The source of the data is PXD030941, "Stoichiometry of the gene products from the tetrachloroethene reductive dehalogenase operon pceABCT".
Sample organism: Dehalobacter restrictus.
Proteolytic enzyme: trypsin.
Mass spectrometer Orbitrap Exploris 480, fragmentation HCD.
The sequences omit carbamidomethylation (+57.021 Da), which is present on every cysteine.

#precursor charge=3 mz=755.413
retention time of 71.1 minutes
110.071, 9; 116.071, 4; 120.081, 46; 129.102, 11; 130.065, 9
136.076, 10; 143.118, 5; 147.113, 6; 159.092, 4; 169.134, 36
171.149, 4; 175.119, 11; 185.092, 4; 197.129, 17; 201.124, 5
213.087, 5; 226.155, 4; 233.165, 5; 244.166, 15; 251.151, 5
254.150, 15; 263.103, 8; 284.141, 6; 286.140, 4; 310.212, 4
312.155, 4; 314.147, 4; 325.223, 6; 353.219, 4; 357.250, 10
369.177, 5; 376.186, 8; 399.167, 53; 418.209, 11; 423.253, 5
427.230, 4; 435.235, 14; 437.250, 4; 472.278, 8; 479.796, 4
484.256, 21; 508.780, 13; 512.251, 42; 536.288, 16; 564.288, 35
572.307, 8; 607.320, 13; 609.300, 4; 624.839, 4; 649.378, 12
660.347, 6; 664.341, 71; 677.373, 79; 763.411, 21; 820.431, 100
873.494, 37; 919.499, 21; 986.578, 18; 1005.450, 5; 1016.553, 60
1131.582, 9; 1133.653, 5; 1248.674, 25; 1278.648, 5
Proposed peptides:
1. ANQLHIPVIFDPVGVGATPYR (confident)
Mods: none
Formula: C105H162N28O28
Calculated mass: 2263.2113 Da
Share of listed intensity explained: 77%
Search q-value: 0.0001
Protein match: Hydroxyethylthiazole kinase (thiM, A0A857DGF2)
Residues: 85-105
Taxon: Dehalobacter restrictus
Neutral mass: 2263.217 Da
Stretches of unproven order: A1-Q3, P7-V8, P19-Y20
Peak assignments:
110.071  immonium H
120.081  immonium F
136.076  immonium Y
169.134  int(PV-CO)
175.119  y1
185.092  int(DP-CO)
197.129  int(PV)
213.087  int(DP)
251.151  int(LH)
254.150  int(PVG)
263.103  int(FD)
310.212  int(IPV)
312.155  int(DPV)
314.147  b3
353.219  int(PVGV)
369.177  int(DPVG)
376.186  int(IFD)
418.209  y3-NH3
427.230  b4
435.235  y3
437.250  b8^2
508.780  y10^2
536.288  y4
564.288  b5
572.307  int(PVIFD)
607.320  y5
624.839  b11^2
649.378  a6
660.347  b6-NH3
664.341  y6
677.373  b6
763.411  y7
820.431  y8
873.494  b8
919.499  y9
986.578  b9
1016.553  y10
1131.582  y11
1133.653  b10
1248.674  b11
1278.648  y12